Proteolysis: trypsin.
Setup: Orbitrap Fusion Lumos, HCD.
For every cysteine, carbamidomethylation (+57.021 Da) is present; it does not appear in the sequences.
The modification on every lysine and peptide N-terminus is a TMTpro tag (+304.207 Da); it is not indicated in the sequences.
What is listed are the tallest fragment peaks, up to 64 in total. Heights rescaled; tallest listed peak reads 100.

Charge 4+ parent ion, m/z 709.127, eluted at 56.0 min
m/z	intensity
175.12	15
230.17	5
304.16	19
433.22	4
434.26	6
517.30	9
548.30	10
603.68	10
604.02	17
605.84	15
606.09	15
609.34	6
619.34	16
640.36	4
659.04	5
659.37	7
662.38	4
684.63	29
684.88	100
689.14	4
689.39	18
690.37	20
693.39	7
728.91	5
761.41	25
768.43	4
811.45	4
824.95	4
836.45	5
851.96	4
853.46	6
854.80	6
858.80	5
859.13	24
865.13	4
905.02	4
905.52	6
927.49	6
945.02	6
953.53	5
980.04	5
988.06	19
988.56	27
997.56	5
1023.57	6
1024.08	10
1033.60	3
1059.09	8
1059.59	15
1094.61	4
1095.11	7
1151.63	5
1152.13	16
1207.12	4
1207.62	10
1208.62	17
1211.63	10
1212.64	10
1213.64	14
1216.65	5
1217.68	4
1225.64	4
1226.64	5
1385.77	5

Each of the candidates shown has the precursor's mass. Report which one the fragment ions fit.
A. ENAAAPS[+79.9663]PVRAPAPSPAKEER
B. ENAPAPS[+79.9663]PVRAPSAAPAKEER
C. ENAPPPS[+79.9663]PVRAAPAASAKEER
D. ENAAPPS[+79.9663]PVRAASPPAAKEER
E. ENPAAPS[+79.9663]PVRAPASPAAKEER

Best fit: A

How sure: 99%
Matched peaks:
* 175.12 = y1
* 304.16 = y2
* 434.26 = b1
* 517.30 = y6++
* 548.30 = b2
* 603.68 = y14+++
* 604.02 = y14+++ M+1
* 609.34 = y8++
* 619.34 = b3
* 640.36 = b10-H3PO4++
* 662.38 = a4
* 684.63 = precursor-H3PO4++++
* 690.37 = b4
* 693.39 = y10++
* 728.91 = y11++
* 761.41 = b5
* 851.96 = b15-H3PO4++
* 905.02 = y14++
* 905.52 = y14++ M+1
* 927.49 = b7-H3PO4
* 988.06 = y16-H3PO4++
* 988.56 = y16-H3PO4++ M+1
* 1023.57 = y17-H3PO4++
* 1024.08 = y17-H3PO4++ M+1
* 1033.60 = y6
* 1059.09 = y18-H3PO4++
* 1059.59 = y18-H3PO4++ M+1
* 1094.61 = y19-H3PO4++
* 1095.11 = y19-H3PO4++ M+1
* 1151.63 = y20-H3PO4++
* 1217.68 = y8
* 1385.77 = y10